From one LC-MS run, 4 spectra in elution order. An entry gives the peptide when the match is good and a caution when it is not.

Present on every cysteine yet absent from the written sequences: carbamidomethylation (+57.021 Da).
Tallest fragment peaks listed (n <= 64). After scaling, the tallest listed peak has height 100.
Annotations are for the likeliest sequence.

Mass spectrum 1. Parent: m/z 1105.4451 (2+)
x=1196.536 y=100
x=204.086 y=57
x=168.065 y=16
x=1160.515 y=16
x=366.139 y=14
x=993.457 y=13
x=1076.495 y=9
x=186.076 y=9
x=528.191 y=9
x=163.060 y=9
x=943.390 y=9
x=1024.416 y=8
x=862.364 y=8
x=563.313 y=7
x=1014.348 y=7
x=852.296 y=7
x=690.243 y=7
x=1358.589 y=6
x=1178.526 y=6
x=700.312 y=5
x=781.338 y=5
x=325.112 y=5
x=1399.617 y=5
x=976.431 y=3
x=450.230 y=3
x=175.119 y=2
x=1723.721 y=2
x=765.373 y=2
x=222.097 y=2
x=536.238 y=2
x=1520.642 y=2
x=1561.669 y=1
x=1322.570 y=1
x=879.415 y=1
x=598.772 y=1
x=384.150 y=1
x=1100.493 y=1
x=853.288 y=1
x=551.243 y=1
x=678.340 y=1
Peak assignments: y1 +R 175.119, y4 +SST 450.230, y5 +I 563.313, y6 +D 678.340, y7 +S 765.373, y8 +N 879.415, oxonium HexNAc-2H2O 168.065, oxonium HexNAc-H2O 186.076, oxonium HexNAc 204.086, oxonium HexHexNAc 366.139, oxonium Hex2HexNAc 528.191, Y1(2+) 598.772, Y2(2+) 700.312, Y3(2+) 781.338, Y4(2+) 862.364, Y5(2+) 943.390, Y0 993.457, Y1 1196.536, Y2 1399.617, Y3 1561.669, Y4 1723.721
Best match: N(HexNAc2Hex5)NSDISSTR
Certainty: 90%
Calculated mass: 2208.8752 Da
Explained intensity: 74%
Neutral mass: 2208.876 Da

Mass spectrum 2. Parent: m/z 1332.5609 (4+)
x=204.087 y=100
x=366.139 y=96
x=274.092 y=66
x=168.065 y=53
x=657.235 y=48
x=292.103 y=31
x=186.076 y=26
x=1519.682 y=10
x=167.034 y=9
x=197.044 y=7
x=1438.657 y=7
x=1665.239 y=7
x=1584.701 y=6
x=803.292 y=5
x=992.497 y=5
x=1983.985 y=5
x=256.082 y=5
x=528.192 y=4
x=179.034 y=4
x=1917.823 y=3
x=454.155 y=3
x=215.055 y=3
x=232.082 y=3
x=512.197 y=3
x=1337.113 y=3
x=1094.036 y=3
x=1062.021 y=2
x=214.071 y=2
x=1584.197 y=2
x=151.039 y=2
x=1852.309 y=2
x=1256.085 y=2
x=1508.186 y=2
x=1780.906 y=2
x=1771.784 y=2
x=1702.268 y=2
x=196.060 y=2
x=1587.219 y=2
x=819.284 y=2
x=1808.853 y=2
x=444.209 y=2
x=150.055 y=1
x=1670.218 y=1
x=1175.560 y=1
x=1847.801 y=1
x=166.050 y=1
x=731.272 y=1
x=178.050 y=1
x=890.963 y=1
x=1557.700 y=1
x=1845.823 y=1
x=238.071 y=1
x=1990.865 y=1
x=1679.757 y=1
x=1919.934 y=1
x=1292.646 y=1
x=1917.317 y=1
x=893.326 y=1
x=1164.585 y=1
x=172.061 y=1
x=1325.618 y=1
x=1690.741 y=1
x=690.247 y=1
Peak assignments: -
Best match: no peptide assigned
Neutral mass: 5326.214 Da

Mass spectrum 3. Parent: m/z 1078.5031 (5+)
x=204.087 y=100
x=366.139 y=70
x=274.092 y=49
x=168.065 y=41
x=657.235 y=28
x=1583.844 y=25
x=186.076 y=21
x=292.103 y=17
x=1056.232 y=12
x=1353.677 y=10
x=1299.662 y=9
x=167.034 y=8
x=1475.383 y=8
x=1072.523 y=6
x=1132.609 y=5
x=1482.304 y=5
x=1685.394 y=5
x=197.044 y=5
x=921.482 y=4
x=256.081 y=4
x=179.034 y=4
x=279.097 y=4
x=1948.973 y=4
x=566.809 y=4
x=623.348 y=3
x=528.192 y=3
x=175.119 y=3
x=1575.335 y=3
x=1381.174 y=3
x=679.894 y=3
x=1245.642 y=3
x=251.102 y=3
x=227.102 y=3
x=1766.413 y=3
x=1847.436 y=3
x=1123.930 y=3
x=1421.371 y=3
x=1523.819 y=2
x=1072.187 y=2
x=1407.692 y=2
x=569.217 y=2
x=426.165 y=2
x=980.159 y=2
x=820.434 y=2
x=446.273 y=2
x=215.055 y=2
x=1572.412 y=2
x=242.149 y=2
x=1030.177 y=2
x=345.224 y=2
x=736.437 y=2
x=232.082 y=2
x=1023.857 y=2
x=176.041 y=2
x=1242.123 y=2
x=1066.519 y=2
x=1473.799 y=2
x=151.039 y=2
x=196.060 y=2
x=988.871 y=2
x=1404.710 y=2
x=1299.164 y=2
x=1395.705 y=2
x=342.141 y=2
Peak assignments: y1 +R 175.119, y3 +GL 345.224, y4 +T 446.273, y7 +CTL 820.434, y8 +T 921.482, b10 1132.609, b10(2+) 566.809, b11(2+) +L 623.348, b12(2+) +L 679.894, b13(2+) +L 736.437, oxonium HexNAc-2H2O 168.065, oxonium HexNAc-H2O 186.076, oxonium HexNAc 204.087, oxonium NeuAc-H2O 274.092, oxonium NeuAc 292.103, oxonium HexHexNAc 366.139, oxonium Hex2HexNAc 528.192, oxonium HexHexNAcNeuAc 657.235, Y1(3+) 1056.232, Y2(3+) 1123.930, Y0(2+) 1482.304, Y1(2+) 1583.844, Y2(2+) 1685.394, Y3(2+) 1766.413, Y4(2+) 1847.436
Best match: LSLHRPALEDLLLGSEANLTCTLTGLR plus an N-glycan near 2425 Da; its composition is open
Certainty: 90%
Neutral mass: 5387.479 Da

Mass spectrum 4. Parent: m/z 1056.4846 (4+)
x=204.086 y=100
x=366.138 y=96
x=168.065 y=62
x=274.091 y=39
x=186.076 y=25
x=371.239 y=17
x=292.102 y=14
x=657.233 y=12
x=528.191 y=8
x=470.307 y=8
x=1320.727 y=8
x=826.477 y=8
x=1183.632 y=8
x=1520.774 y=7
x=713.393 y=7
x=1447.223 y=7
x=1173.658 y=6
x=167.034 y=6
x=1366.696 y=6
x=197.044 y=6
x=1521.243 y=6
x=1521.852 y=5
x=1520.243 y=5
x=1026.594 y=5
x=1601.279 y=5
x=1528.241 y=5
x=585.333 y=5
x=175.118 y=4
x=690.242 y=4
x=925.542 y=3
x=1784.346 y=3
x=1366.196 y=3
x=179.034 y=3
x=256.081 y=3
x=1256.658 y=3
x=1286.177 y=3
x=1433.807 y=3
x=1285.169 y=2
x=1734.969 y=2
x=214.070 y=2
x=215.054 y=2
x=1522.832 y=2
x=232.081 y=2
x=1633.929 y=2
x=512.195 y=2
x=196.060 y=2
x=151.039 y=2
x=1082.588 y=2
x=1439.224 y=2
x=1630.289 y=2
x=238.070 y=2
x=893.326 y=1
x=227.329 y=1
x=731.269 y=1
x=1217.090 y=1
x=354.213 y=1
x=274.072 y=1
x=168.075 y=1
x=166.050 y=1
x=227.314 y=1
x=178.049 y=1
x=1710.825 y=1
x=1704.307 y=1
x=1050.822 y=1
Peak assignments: y1 +R 175.118, y3 +PV 371.239, y4 +V 470.307, y5 +D 585.333, y6 +Q 713.393, y7 +L 826.477, y8 +V 925.542, y9 +T 1026.594, y10 +F 1173.658, y11 +F 1320.727, y12 +L 1433.807, y14 +LS 1633.929, y15 +T 1734.969, y3-NH3 354.213, oxonium HexNAc-2H2O 168.065, oxonium HexNAc-H2O 186.076, oxonium HexNAc 204.086, oxonium NeuAc-H2O 274.091, oxonium NeuAc 292.102, oxonium HexHexNAc 366.138, oxonium HexHexNAcFuc 512.195, oxonium Hex2HexNAc 528.191, oxonium HexHexNAcNeuAc 657.233, Y1(2+) 1183.632, Y1+Fuc(2+) 1256.658, Y2(2+) 1285.169, Y3(2+) 1366.196, Y4(2+) 1447.223, Y5(2+) 1528.241, Y3(2+)+i 1366.696
Best match: VSN(HexNAc4Hex5Fuc1NeuAc1)QTLSLFFTVLQDVPVR
Certainty: 90%
Calculated mass: 4221.9085 Da
Explained intensity: 84%
Neutral mass: 4221.909 Da

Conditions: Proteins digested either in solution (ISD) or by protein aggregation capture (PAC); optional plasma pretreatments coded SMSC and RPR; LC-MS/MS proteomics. The sample: material: plasma. Proteins were digested with trypsin. Peptides were fragmented with HCD.